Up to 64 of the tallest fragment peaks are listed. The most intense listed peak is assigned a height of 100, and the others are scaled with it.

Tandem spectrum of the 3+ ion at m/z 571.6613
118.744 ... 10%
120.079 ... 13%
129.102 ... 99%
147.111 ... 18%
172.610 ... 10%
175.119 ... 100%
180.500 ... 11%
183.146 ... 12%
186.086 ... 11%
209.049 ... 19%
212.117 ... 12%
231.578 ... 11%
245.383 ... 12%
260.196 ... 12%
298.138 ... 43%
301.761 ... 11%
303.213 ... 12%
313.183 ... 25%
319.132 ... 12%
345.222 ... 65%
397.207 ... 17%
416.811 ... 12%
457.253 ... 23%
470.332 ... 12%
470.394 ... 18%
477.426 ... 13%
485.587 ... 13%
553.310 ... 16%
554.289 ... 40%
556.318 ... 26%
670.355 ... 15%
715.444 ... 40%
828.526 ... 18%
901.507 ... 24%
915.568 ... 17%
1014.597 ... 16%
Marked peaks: 175.119 [y1] | 303.213 [y2] | 457.253 [b5] | 556.318 [b6] | 670.355 [b7] | 715.444 [y6] | 828.526 [y7] | 915.568 [y8]
What it could be:
* RAAASVNQSLGLLEKR [99%]
Bonds covered: 8 of 15
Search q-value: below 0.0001
Taxon: Nitrospira moscoviensis
Neutral mass: 1711.962 Da
Residues whose order the peaks leave open: R1-S5, G11-E14

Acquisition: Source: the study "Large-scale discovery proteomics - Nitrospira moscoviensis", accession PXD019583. The sample was sourced from Nitrospira moscoviensis. Conditions of this sample: run type: fraction series; strain: M-1; genome: NZ_CP011801.1; material: cells; medium: NOB mineral salts medium with nitrite; setting: membrane bioreactor, steady state; extract: soluble protein fraction, high pH reversed-phase fractionated; fraction: high pH fraction 6. Digestion of the proteins employed trypsin. Spectra from Q Exactive.